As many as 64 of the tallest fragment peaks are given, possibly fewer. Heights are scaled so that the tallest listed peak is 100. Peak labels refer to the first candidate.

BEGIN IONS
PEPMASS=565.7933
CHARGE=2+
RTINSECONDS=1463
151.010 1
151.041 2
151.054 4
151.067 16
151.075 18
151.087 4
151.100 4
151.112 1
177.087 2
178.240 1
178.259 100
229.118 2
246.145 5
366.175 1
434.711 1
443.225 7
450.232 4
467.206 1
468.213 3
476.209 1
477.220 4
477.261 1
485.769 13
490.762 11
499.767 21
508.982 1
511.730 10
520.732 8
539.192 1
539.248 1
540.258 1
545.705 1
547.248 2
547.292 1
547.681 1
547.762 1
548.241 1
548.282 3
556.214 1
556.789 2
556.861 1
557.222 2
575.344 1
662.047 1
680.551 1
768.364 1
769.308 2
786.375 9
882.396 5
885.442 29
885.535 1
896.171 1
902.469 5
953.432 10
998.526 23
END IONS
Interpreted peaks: y2 (246.145) | y8 (902.469) | b2 (229.118) | b7 (786.375) | b8 (885.442) | b8++ (443.225) | b9 (998.526) | b9++ (499.767) | b7-H2O (768.364) | b8-NH3++ (434.711) | b9-H2O++ (490.762) | parent-H2O++ (556.789)
Possible sequences:
* VETRDGQVIN, probability 90%
PTMs: none; Molecular formula: C46H79N15O18; Source protein: Vimentin (VIM, P08670); Protein's organism: Homo sapiens

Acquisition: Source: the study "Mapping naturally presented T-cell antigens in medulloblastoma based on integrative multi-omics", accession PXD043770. The sample material stems from Homo sapiens. Sample conditions: material: brain tumor tissue; clinical group: medulloblastoma; extract: HLA class I immunoprecipitation (W6/32). Digestion enzyme: none used. Acquired on Orbitrap Fusion Lumos with CID.